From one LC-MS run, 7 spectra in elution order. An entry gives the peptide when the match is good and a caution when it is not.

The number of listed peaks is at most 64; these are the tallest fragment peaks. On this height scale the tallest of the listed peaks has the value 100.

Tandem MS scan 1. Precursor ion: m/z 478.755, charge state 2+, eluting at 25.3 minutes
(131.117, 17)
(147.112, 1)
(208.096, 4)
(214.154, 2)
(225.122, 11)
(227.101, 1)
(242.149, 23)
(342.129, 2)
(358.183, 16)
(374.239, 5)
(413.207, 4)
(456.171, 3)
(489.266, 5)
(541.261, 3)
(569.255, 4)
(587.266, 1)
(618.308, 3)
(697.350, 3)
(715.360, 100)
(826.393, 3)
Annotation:
147.112  y1+
374.239  y4+
489.266  y5+
618.308  y6+
715.360  y7+
358.183  y7++
242.149  b2+
697.350  y7-H2O+
826.393  y8-NH3+
413.207  y8-H2O++
225.122  b2-NH3+
214.154  a2+
227.101  int. PE
342.129  int. PED
456.171  int. PEDGG
569.255  int. PEDGGI
Sequence: LQPEDGGIK (near certain)

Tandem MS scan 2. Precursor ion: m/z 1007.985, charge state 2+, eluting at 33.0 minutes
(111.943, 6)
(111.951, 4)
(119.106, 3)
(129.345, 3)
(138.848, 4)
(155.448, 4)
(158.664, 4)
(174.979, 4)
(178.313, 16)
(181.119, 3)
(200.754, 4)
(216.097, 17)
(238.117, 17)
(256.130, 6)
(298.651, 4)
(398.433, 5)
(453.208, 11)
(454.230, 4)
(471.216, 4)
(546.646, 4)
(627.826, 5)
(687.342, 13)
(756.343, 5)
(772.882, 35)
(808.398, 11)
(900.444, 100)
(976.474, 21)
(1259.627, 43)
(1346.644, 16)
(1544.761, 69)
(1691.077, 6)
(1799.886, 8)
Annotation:
687.342  y7+
976.474  y10+
1259.627  y13+
1346.644  y14+
1544.761  y16+
772.882  y16++
808.398  y17++
1799.886  y19+
900.444  y19++
216.097  b2+
471.216  b5+
756.343  b8+
453.208  b5-H2O+
238.117  int. PSA-H2O
256.130  int. PSA
454.230  int. PSAPT
Sequence: SQPSAPTSPSVTSTPSSSGPR (very likely)

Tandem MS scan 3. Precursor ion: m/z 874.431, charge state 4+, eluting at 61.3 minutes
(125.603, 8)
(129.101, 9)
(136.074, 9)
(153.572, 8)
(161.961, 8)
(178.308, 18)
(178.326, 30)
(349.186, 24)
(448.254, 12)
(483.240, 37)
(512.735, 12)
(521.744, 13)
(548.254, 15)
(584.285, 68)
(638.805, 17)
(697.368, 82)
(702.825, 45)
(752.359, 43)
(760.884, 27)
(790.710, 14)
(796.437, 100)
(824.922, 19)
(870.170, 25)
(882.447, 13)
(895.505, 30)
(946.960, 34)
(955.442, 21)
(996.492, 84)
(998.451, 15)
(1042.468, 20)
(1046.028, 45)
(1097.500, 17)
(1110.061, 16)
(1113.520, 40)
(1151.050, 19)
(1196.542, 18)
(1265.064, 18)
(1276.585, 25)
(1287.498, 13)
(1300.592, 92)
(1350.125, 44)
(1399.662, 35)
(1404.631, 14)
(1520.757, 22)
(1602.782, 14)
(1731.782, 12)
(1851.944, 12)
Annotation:
483.240  y4+
584.285  y5+
697.368  y6+
349.186  y6++
796.437  y7+
895.505  y8+
448.254  y8++
1520.757  y14+
760.884  y14++
824.922  y15++
882.447  y16++
946.960  y17++
996.492  y18++
1046.028  y19++
1110.061  y20++
955.442  b9+
1042.468  b10+
521.744  b10++
1113.520  b11+
1276.585  b12+
638.805  b12++
1404.631  b13+
702.825  b13++
752.359  b14++
1602.782  b15+
1151.050  b22++
1265.064  b23++
1300.592  b24++
1350.125  b25++
1399.662  b26++
512.735  b10-H2O++
548.254  b11-H2O++
870.170  precursor-NH3++++
136.074  imm. Y
Sequence: AANDREGLQSAYQVVEDKPTGAC(nem)AVVITGHNR (near certain)

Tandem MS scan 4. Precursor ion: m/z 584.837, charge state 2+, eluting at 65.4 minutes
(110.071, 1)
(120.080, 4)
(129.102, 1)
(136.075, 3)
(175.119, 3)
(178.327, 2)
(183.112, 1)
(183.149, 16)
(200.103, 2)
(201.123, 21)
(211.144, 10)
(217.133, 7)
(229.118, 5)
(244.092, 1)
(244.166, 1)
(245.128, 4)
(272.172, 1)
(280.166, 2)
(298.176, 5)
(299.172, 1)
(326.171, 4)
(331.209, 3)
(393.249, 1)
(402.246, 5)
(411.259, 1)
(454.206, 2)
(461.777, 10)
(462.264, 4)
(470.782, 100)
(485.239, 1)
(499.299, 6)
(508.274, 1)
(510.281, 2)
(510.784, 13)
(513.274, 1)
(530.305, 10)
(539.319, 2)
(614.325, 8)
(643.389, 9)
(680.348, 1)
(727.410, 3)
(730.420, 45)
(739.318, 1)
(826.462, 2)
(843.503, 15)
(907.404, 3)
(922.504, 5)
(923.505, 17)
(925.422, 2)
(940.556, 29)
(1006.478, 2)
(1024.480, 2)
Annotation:
175.119  y1+
331.209  y3+
402.246  y4+
530.305  y5+
643.389  y6+
730.420  y7+
843.503  y8+
940.556  y9+
470.782  y9++
229.118  b2+
326.171  b3+
513.274  y5-NH3+
461.777  y9-H2O++
462.264  y9-NH3++
508.274  b5-H2O+
201.123  a2+
298.176  a3+
183.149  int. LP-CO
200.103  int. QA
211.144  int. LP
411.259  int. LPLS
539.319  int. PLSLQ
Sequence: DLPLSLQAGVR (near certain)

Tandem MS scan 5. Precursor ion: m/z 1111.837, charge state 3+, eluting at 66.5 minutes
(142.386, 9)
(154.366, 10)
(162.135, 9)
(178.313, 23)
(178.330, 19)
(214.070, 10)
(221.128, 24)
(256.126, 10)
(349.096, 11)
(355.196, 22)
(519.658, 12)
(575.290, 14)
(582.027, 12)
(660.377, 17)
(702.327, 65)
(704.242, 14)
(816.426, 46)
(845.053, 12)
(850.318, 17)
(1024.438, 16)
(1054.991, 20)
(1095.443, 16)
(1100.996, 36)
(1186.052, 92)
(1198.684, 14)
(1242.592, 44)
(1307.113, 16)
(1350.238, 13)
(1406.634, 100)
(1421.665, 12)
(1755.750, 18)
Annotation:
702.327  y6+
1100.996  y19++
1186.052  y21++
1242.592  y22++
1307.113  y23++
850.318  b7+
704.242  b6-NH3+
221.128  a2+
Sequence: TFDQNDELGLNDIQTENYGHVEVPEEEAK (toss-up)

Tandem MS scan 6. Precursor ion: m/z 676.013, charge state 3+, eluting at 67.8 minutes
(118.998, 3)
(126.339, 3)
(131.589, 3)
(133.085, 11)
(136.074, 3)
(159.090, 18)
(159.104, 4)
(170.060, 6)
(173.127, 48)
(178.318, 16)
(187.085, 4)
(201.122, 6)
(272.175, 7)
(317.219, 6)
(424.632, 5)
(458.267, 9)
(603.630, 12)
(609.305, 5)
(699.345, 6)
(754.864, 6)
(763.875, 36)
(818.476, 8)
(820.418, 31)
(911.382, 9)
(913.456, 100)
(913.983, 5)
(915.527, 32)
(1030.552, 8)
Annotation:
317.219  y3+
818.476  y8+
915.527  y9+
458.267  y9++
1030.552  y10+
763.875  y14++
820.418  y15++
913.456  y16++
609.305  y16+++
201.122  b2+
754.864  y14-H2O++
173.127  a2+
136.074  imm. Y
159.090  imm. W
Sequence: SIWLEETHDPPAYAVGLK (very likely)

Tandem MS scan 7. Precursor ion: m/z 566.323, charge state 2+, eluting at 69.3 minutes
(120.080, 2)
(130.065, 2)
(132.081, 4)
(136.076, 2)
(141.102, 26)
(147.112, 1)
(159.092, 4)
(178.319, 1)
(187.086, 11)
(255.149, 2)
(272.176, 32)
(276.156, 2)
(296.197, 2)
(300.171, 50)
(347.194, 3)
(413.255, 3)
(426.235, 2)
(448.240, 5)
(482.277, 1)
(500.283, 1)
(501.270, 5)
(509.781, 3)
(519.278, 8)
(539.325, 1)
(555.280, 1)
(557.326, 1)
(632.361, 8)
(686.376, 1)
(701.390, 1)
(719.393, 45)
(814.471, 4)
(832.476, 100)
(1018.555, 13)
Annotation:
147.112  y1+
276.156  y2+
347.194  y3+
448.240  y4+
519.278  y5+
632.361  y6+
719.393  y7+
832.476  y8+
1018.555  y9+
509.781  y9++
300.171  b2+
413.255  b3+
500.283  b4+
501.270  y5-H2O+
814.471  y8-H2O+
482.277  b4-H2O+
272.176  a2+
159.092  imm. W
Sequence: LWLSLATAEK (near certain)

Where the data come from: Species listed for the study: Yarrowia lipolytica and Rhodotorula toruloides. Experimental condition: strain: IFO0880; material: cells; method: label-free data-dependent acquisition, Orbitrap Fusion Lumos. The digesting enzyme was trypsin. The peptide ions were fragmented by HCD.